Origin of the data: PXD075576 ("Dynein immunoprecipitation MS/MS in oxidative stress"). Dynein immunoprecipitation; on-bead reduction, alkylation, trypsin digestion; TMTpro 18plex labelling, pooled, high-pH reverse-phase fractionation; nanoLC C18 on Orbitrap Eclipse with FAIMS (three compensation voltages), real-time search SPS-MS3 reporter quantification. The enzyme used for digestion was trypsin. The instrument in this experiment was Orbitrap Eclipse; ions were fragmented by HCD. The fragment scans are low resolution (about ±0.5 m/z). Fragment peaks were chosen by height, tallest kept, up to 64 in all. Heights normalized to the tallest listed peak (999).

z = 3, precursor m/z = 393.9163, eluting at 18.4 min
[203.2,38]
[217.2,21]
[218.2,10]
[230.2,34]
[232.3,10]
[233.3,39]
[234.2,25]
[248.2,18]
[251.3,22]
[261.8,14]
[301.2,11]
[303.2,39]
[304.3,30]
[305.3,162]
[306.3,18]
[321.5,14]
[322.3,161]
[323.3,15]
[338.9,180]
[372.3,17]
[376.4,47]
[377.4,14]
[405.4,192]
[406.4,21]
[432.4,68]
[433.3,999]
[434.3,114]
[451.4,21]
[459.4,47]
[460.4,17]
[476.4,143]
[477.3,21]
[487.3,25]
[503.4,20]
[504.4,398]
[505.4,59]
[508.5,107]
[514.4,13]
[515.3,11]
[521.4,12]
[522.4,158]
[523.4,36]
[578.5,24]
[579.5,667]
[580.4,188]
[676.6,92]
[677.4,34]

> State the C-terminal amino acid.
It is alanine (A).

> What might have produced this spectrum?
{"[TMTpro]-AGAPGK[TMTpro]A": "confident"}

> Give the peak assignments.
y4++ (338.9), b1+ (376.4), b1+ iso1 (377.4), a2+ (405.4), b2+ (433.3), b2+ iso1 (434.3), a3+ (476.4), b3+ (504.4), y2+ (522.4), y2+ iso1 (523.4), y3+ (579.5), y3+ iso1 (580.4), y4+ (676.6), y4+ iso1 (677.4)

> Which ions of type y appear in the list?
y2, y3 and y4.